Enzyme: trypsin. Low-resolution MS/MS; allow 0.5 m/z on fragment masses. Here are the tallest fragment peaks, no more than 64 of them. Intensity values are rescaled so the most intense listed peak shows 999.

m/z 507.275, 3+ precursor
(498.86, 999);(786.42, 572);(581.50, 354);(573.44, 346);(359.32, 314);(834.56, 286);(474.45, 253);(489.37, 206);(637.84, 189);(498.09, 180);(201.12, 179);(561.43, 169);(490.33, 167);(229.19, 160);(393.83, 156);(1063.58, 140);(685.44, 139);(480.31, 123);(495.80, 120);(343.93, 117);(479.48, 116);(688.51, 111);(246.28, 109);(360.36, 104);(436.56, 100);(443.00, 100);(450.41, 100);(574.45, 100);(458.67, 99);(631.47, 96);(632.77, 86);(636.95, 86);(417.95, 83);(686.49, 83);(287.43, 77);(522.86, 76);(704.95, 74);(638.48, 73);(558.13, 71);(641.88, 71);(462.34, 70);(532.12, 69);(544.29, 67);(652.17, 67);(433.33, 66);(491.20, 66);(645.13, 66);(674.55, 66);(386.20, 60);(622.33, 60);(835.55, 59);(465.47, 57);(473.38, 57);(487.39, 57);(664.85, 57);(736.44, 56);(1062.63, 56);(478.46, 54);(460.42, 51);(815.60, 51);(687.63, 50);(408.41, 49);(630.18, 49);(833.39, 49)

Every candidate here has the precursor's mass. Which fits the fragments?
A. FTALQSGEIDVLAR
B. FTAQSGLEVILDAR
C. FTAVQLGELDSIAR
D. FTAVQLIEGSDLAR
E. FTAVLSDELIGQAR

Final answer: A, FTALQSGEIDVLAR. Tally of matched b and y ions: 18 for A, 8 for B, 6 for C, 6 for D and 6 for E.

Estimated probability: 99%
Labelled peaks: {"246.28": "y2", "359.32": "y3", "573.44": "y5", "287.43": "y5^2", "686.49": "y6", "343.93": "y6^2", "815.60": "y7", "408.41": "y7^2", "480.31": "y9^2", "433.33": "b4", "561.43": "b5", "834.56": "b8", "417.95": "b8^2", "474.45": "b9^2", "1062.63": "b10", "581.50": "b11^2", "637.84": "b12^2", "229.19": "y2-17", "631.47": "b6-17", "465.47": "b9-18^2", "522.86": "b10-18^2", "360.36": "y3 iso1", "574.45": "y5 iso1", "835.55": "b8 iso1"}